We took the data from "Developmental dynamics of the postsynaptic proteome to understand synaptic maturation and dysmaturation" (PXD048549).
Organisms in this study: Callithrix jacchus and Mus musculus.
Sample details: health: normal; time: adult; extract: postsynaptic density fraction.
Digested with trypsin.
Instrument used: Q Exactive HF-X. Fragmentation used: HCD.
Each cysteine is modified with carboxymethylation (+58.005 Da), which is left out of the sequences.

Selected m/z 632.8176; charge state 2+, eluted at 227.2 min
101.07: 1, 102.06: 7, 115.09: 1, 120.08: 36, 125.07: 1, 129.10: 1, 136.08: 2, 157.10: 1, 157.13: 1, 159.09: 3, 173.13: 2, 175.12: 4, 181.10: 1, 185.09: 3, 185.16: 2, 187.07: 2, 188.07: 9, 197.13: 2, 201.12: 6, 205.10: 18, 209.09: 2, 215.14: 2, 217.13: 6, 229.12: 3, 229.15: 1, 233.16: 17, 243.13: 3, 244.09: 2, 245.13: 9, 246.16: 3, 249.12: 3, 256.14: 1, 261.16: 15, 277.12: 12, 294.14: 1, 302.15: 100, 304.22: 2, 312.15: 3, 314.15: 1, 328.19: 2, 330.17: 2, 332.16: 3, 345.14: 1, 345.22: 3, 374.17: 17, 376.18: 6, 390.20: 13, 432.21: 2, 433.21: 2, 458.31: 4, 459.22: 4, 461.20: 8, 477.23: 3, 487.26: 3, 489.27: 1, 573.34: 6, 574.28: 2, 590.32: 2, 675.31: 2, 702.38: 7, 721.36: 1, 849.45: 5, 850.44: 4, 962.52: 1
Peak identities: 302.15 = y2 | 120.08 = immonium F | 205.10 = y1 | 233.16 = a2 | 374.17 = internal-PFE | 261.16 = b2 | 390.20 = b3 | 277.12 = internal-FE | 245.13 = internal-PF | 461.20 = internal-SPFE | 102.06 = immonium E | 217.13 = internal-PF-CO | 201.12 = internal-IS | 159.09 = immonium W | 249.12 = internal-FE-CO | 332.16 = internal-SPF | 185.09 = internal-SP | 477.23 = internal-FEIS | 243.13 = internal-EI | 215.14 = internal-EI-CO | 590.32 = b5 | 675.31 = y5 | 173.13 = internal-IS-CO | 157.10 = internal-SP-CO | 314.15 = internal-SPF-H2O
Leading candidate: IFEISPFEPW
Certainty: 95%
Modifications: none
Backbone bonds with an ion: 5 of 9
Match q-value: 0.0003
Taxon: Callithrix jacchus
Specificity: one end was not made by the enzyme
Stretches of unproven order: I1-F2, I4-S5, P6-E8